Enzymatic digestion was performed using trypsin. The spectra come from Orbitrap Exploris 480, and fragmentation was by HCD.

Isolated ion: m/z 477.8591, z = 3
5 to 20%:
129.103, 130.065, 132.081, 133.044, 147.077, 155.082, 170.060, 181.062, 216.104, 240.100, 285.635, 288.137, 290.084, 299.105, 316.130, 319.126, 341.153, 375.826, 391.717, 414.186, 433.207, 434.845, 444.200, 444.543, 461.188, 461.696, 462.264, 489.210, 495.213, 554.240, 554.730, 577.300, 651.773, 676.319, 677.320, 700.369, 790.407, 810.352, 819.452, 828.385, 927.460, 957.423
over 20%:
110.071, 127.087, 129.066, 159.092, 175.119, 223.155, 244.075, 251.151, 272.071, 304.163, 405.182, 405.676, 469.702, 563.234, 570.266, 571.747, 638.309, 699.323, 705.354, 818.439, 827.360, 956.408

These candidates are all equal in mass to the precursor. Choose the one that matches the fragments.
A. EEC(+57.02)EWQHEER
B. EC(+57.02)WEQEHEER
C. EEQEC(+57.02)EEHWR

B, i.e. EC(+57.02)WEQEHEER. b and y ions matched in the spectrum: 6 for A, 11 for B and 2 for C.

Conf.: 99%
Annotated peaks: 110.071 is imm H, 133.044 is imm C(cam), 159.092 is imm W, 175.119 is y1, 272.071 is b2-18, 285.635 is y4(2+), 288.137 is internal-WE-28, 290.084 is b2, 304.163 is y2, 316.130 is internal-WE, 341.153 is y5-18(2+), 405.182 is y6-18(2+), 405.676 is y6-17(2+), 414.186 is y6(2+), 433.207 is y3, 434.845 is y9(3+), 469.702 is y7-18(2+), 563.234 is y8-17(2+), 570.266 is y4, 571.747 is y8(2+), 651.773 is y9(2+), 827.360 is y6, 956.408 is y7